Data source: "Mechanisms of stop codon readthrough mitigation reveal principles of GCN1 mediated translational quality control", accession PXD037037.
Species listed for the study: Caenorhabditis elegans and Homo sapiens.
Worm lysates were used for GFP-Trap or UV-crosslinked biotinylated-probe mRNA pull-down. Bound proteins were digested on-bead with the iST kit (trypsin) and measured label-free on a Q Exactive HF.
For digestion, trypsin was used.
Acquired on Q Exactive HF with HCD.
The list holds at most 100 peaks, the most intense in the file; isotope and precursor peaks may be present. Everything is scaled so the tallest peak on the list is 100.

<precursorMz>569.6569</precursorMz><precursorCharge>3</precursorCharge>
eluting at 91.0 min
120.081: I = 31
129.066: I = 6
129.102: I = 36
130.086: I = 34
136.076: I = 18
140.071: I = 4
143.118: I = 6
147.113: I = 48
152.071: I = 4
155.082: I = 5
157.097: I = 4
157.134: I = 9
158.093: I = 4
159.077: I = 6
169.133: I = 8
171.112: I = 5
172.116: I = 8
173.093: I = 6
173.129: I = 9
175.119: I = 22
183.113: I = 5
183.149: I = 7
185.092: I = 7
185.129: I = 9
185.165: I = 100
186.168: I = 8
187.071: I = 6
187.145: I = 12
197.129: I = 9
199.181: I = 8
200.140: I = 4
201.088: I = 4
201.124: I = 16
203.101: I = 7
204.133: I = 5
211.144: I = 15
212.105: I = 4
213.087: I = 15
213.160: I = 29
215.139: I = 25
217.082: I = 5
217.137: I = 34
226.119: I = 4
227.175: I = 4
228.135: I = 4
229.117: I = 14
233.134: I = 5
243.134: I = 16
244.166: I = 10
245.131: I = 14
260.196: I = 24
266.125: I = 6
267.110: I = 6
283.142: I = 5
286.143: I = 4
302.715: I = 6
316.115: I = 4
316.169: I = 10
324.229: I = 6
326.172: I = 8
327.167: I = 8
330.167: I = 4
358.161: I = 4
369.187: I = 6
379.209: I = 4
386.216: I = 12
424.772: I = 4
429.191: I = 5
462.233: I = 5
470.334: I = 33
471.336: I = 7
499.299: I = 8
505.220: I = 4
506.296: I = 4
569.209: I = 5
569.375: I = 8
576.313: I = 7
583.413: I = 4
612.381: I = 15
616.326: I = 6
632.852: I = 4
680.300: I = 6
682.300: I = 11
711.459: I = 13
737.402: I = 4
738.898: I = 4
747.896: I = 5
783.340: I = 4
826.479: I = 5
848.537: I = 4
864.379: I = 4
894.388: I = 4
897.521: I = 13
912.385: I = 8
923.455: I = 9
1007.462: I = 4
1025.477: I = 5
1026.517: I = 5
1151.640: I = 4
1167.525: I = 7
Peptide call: LVETLCAEHQIPLIK
Certainty: 99%
Alternative assignments: none in contention
PTMs: none
Elemental formula: C77H131N19O22S
Share of listed intensity explained: 37%
Bonds covered: 9 of 14
From protein: Small ribosomal subunit protein eS12 (rps-12, P49196)
Position in protein: 72-86
Order not fixed by the main ion series: L1-V2, E3-T4, C6-E8, H9-Q10
Peak labels: 129.102: y1-H2O | 130.086: y1-NH3 | 147.113: y1 | 185.165: a2 | 186.168: a2 iso1 | 187.145: y3(2+) | 213.160: b2 | 260.196: y2 | 324.229: IPL internal | 330.167: VET internal | 379.209: HQI internal | 424.772: y7(2+) | 470.334: y4 | 471.336: y4 iso1 | 576.313: y10(2+) | 583.413: y5 | 632.852: y11(2+) | 738.898: y13-H2O(2+) | 747.896: y13(2+) | 848.537: y7 | 1151.640: y10